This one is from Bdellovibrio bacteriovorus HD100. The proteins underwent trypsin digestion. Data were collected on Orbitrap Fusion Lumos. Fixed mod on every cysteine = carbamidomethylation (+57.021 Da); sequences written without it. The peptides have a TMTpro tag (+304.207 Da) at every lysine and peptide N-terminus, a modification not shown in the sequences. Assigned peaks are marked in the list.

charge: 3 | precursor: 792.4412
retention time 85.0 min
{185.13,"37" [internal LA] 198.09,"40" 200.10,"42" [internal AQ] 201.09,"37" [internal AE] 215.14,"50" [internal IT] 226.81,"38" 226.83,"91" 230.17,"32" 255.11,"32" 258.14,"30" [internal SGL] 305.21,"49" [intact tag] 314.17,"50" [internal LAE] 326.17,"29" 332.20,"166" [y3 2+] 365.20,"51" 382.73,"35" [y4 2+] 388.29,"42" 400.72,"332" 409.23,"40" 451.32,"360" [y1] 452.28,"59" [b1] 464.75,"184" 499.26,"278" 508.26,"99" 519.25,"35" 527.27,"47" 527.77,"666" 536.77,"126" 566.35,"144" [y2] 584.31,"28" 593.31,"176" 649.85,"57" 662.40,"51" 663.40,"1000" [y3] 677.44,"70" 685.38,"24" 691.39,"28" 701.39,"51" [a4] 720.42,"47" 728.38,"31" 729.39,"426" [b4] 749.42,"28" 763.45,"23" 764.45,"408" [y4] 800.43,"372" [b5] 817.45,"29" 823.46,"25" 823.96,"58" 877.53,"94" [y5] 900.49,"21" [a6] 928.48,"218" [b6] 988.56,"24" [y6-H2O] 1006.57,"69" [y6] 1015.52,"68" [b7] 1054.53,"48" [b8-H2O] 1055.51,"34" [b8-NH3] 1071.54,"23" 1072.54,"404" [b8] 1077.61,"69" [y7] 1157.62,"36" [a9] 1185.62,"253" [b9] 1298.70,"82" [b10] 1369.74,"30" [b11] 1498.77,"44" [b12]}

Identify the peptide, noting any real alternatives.
FGGYAQSGLLAEITPDK (confident)

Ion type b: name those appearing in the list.
b1, b4, b5, b6, b7, b8, b9, b10, b11 and b12.

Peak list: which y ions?
y1, y2, y3, y4, y5, y6 and y7.

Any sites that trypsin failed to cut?
It has none.